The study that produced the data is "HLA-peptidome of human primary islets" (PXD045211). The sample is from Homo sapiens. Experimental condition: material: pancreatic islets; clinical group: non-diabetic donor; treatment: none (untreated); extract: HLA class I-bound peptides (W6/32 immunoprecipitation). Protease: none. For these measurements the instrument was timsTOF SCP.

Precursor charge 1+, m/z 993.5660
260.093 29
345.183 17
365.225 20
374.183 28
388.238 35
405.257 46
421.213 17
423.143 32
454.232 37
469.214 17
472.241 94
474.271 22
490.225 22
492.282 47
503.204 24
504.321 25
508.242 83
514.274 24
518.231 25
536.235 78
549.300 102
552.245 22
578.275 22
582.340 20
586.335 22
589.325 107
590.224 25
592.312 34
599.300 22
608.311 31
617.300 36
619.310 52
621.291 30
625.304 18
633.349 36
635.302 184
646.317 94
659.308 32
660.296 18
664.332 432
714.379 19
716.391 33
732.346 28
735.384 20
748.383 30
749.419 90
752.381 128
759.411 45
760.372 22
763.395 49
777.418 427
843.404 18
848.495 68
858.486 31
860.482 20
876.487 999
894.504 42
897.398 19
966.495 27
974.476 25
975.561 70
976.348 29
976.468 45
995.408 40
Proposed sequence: KIYSGDLVV, near certain, 99%
Elemental formula: C46H76N10O14; Precursor error: +4.5 ppm; Share of listed intensity explained: 63%; Backbone bonds with an ion: 7 of 8; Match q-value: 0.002; Protein match: Phosphoinositide 3-kinase adapter protein 1 (PIK3AP1, Q6ZUJ8); Protein positions: 247-255; Taxon: Homo sapiens; Precursor neutral mass: 992.559 Da; Stretches of unproven order: K1-I2
Peaks accounted for:
y6 589.325
y7 752.381
b3 405.257
b4 492.282
b5 549.300
b6 664.332
b7 777.418
b8 876.487
b4-18 474.271
b6-18 646.317
b7-18 759.411
b7-17 760.372
b8-18 858.486
a7 749.419
a8 848.495
precursor-18 975.561
internal SGD 260.093
internal IYSG 421.213